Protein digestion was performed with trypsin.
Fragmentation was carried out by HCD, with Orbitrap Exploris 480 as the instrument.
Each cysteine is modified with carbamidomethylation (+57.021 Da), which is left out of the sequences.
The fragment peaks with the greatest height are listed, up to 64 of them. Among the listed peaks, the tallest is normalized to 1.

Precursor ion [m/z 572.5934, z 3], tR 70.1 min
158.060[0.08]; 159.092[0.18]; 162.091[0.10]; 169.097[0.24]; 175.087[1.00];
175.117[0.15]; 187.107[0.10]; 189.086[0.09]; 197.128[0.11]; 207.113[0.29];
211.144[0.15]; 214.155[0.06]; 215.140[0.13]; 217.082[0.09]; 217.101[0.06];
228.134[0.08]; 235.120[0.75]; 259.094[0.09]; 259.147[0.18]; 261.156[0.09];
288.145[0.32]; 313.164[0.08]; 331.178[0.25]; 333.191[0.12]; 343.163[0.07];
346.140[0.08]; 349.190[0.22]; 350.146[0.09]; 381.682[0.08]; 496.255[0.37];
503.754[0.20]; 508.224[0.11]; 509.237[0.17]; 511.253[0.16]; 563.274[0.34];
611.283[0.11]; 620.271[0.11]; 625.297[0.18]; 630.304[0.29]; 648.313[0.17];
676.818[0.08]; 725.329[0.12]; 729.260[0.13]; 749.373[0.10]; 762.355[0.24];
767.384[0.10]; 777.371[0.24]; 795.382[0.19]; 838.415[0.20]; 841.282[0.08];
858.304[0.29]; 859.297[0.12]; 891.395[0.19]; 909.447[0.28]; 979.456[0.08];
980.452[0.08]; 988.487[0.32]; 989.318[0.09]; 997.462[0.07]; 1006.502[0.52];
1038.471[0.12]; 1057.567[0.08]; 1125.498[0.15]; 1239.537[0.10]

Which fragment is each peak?
y4	496.255
a2	207.113
y6	762.355
y7	891.395
y5	625.297
y1	175.117
y9	1125.498
y3	333.191
y8	1038.471
y10 2+	620.271
y10	1239.537
b3-H2O	346.140
y11 2+	676.818
y6 2+	381.682
b2-H2O	217.101

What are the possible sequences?
1. FSELNSFEHEYGTR (near certain, 99%)

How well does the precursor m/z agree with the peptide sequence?
Against the calculated m/z of 572.5935, the error is -0.2 ppm.

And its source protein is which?
RRM domain-containing protein (692965, A0A8R2HR57), residues 458 to 471; number of other genes with the same peptide: 1.

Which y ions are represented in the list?
y1, y3, y4, y5, y6, y7, y8, y9, y10 and y11.

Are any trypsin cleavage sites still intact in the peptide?
None were missed.